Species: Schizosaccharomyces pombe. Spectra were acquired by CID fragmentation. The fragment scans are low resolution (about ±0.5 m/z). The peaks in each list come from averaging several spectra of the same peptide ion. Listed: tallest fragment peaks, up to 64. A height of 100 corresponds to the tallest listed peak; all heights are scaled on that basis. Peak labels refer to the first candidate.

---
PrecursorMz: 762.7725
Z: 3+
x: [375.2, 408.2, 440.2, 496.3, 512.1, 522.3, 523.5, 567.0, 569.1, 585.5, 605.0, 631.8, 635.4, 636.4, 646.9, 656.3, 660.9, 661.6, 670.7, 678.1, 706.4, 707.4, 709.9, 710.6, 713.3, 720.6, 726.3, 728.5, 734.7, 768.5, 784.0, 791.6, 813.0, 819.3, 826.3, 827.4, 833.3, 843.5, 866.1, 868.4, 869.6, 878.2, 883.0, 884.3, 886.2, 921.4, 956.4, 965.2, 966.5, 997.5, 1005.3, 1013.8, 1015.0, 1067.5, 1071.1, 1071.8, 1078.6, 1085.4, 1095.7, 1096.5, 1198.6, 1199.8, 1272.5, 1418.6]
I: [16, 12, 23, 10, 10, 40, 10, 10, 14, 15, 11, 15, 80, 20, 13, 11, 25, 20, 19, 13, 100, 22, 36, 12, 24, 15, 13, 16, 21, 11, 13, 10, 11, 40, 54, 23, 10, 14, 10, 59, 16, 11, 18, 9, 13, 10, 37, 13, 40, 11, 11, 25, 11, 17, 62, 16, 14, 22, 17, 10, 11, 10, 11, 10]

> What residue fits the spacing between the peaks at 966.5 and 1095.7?
Peak-to-peak difference 129.2; matches glutamate (E), residue mass 129.0.

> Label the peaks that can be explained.
y3 (375.2); y4 (522.3); b5 (585.5); y10^2 (605.0); y5 (635.4); y5 isotope (636.4); b12^2 (660.9); y11^2 (661.6); y6 (706.4); y6 isotope (707.4); y12^2 (709.9); b13^2 (734.7); y7 (819.3); b15^2 (826.3); b8 (868.4); b8 isotope (869.6); b16^2 (883.0); b17^2 (956.4); y8 (966.5); b18-H2O^2 (1005.3); b19^2 (1071.1); b10 or y9-NH3 (1078.6); y9 (1095.7); y9 isotope (1096.5)

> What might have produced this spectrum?
DKELVGLIPLLEFIAIM(+15.99)DIK
Posterior probability: 0.99
Other possibilities: none close

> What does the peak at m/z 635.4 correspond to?
The signal at m/z 635.4 corresponds to y5, namely the last 5 residues (IMDIK), charge 1+.

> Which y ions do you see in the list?
y3, y4, y5, y6, y7, y8, y9, y10, y11 and y12.

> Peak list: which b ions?
b5, b8, b12, b13, b15, b16, b17 and b19.